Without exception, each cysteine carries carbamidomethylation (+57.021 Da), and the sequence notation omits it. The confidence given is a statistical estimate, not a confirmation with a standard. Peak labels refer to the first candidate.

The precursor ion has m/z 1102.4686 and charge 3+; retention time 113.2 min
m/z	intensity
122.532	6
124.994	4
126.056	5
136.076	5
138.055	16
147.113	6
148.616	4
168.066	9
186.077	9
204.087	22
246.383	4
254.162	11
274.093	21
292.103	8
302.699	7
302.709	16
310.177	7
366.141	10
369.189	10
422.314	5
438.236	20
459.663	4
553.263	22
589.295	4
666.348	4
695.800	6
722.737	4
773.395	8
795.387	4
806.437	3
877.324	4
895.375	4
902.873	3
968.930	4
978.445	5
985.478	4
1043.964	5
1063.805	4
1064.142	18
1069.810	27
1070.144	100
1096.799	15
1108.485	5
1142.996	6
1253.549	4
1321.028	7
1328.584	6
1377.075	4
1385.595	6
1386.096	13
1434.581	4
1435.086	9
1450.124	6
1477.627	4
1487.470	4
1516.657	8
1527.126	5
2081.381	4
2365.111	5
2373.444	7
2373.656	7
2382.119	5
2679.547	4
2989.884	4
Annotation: 147.11 is y1, 310.18 is y2, 438.24 is y4, 553.26 is y5, 666.35 is y6, 795.39 is y7, 895.38 is y15++, 254.16 is b2, 369.19 is b3, 773.40 is b6, 985.48 is b8, 1516.66 is b13, 1377.08 is b23++, 1434.58 is b24++, 1253.55 is y11-H2O, 695.80 is y12-H2O++, 1477.63 is y13-H2O, 968.93 is b17-H3PO4++, 1385.60 is b24-H3PO4++, 1069.81 is precursor-H3PO4+++, 1096.80 is precursor-NH3+++, 136.08 is Imm-Y, 1386.10 is b24-H3PO4++ iso1, 1435.09 is b24++ iso1
Possible peptides:
- RPDIQYPDATDEDIT(+79.97)SHMESEELN(+0.98)GAYK | good
Formula: C136H206N35O57PS
Precursor mass error: +2.6 ppm
Share of listed intensity explained: 36%
Source protein: Osteopontin (SPP1, P10451)
Location: 176-203
Neutral mass: 3304.384 Da

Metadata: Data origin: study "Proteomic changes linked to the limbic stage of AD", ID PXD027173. Sample: Homo sapiens. Experimental condition: material: brain tissue, hippocampal formation; clinical group: Alzheimer's disease (Braak stage III-IV); extract: Fe(III)-IMAC phosphopeptide enrichment. Digestion protease: trypsin. Instrument and fragmentation method: Q Exactive HF, HCD.